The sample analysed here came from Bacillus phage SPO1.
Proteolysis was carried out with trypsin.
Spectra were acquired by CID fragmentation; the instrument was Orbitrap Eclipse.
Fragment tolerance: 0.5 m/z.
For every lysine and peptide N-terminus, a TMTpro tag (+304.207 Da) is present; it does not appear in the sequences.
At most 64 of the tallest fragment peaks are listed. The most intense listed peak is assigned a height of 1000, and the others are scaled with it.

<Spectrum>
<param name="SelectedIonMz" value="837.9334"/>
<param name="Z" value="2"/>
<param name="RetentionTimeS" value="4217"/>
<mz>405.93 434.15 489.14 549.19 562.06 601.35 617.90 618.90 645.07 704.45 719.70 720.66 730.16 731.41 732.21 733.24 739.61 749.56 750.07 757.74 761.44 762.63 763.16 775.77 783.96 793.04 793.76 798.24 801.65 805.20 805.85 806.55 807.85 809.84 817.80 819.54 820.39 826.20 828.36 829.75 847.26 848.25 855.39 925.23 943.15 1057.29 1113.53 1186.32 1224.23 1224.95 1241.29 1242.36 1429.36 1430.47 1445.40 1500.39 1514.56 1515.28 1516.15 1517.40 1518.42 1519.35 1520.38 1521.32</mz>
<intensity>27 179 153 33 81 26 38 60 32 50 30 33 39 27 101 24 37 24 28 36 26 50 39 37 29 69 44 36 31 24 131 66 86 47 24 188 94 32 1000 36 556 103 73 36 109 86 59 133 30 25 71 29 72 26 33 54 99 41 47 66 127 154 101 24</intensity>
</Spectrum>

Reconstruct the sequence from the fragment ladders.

The precursor at m/z 837.9334 with charge 2+ has a neutral mass of 1673.852 Da.

y ladder from the C-terminus, baseline water + proton = 19.018:
y? 489.14: +470.12 = a gap that this step does not resolve
y? 617.90: +128.76 = E
y? 828.36: +210.46 = a gap (could be L/I + P, in either order)
y? 943.15: +114.79 = D
y? 1241.29: +298.14 = a gap that this step does not resolve
Mass difference, last y ion to MH+: 433.57 = E with the terminal +304.21

The b-ion series, read from the N-terminus, with a start of 1.007 (one proton):
b1 434.15: +433.14 = E with the terminal +304.21
b2 562.06: +127.91 = Q
b3 618.90: +56.84 = G
b4 732.21: +113.31 = L/I
b5 847.26: +115.05 = D
b7 1057.29: +210.03 = a gap (could be L/I + P, in either order)
b8 1186.32: +129.03 = E
b? 1429.36: +243.04 = a gap (could be D + Q, or E + N, or G + W, or R + S, in either order)
b? 1500.39: +71.03 = A
The whole peptide (MH+ - H2O) lies 156.46 above the last b ion, matching R

Putting the steps together: EQGLD<210.03>E<243.04>AR. This is not a full sequence. L = Leu or Ile.

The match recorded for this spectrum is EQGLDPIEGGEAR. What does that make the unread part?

210.03: PI, 210.137 by calculation
243.04: GGE, 243.086 by calculation
Total: 1673.855 Da calculated, 1673.852 Da from the precursor.

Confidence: secure
Assignments:
m/z 489.14: y5
m/z 617.90: y6 +E
m/z 828.36: y8 +PI
m/z 943.15: y9 +D
m/z 1241.29: y12 +QGL
m/z 434.15: b1 +E
m/z 562.06: b2 +Q
m/z 618.90: b3 +G
m/z 732.21: b4 +L
m/z 847.26: b5 +D
m/z 1057.29: b7 +PI
m/z 1186.32: b8 +E
m/z 1429.36: b11 +GGE
m/z 1500.39: b12 +A
m/z 925.23: y9-H2O
m/z 405.93: a1
m/z 733.24: b4 M+1
m/z 848.25: b5 M+1
m/z 1242.36: y12 M+1
m/z 1430.47: b11 M+1